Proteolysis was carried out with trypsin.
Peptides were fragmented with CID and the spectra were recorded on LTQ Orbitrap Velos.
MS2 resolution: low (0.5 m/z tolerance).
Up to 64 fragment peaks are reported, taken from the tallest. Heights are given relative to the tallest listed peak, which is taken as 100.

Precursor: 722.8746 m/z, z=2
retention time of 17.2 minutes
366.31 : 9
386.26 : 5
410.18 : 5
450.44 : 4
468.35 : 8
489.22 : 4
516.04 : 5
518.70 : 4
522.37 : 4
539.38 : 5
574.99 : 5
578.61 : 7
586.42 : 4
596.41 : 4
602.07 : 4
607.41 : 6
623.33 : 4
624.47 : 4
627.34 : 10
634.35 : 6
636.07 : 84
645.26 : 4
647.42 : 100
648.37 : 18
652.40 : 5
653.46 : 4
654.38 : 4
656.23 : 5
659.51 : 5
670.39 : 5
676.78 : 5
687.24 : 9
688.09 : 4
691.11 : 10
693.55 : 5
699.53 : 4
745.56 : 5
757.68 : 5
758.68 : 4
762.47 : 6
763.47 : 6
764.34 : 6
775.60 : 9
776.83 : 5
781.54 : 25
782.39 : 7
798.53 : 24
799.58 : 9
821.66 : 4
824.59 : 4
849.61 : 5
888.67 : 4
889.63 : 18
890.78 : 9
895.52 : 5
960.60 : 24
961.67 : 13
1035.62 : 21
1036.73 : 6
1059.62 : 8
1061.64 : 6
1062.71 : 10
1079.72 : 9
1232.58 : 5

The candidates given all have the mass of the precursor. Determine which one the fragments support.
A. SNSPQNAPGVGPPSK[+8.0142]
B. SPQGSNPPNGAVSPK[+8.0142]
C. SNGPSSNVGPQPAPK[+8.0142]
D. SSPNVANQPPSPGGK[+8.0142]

It's D: SSPNVANQPPSPGGK[+8.0142].

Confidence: 99%
Peak annotations: y4 at 366.31 | y7 at 647.42 | y8 at 775.60 | y9 at 889.63 | y10 at 960.60 | y11 at 1059.62 | y13^2 at 636.07 | b4 at 386.26 | b7 at 670.39 | b8 at 798.53 | b9 at 895.52 | b11 at 1079.72 | b5-NH3 at 468.35 | b6-NH3 at 539.38 | b7-H2O at 652.40 | b8-NH3 at 781.54 | b11-H2O at 1061.64 | b11-NH3 at 1062.71 | y7 13C at 648.37 | b8-NH3 13C at 782.39 | b8 13C at 799.58 | y9 13C at 890.78 | y10 13C at 961.67